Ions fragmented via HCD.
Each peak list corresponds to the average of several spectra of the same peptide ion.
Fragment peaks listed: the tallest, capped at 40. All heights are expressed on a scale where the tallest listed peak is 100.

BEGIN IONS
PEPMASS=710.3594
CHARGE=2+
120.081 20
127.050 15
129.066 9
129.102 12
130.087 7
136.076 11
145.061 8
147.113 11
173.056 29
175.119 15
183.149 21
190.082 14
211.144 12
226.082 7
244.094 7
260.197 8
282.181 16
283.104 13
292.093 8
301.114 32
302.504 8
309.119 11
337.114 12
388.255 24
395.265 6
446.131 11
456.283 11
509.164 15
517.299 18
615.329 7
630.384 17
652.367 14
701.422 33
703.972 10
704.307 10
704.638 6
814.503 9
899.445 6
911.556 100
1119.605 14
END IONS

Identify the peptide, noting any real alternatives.
  GDQY(+44.99)PIALEGALK 99%

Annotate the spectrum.
ion	m/z
y9	911.56
y7	701.42
b3	301.11
b2	173.06
y4	388.26
internal PI-CO	183.15
y5	517.30
y6	630.38
internal PIA	282.18
b4	509.16
y10	1119.61
b3-H2O	283.10
internal QY(+44.99)	337.11
y1-H2O	129.10
internal PI	211.14
y1	147.11
internal QY(+44.99)-CO	309.12
imm Y	136.08
y9++	456.28
internal GA	129.07
y8	814.50
a2	145.06
y2	260.20
y11-H2O++	615.33
y1-NH3	130.09
internal DQ	244.09
internal PIAL	395.27

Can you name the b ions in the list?
b2, b3 and b4.

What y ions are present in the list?
y1, y2, y4, y5, y6, y7, y8, y9 and y10.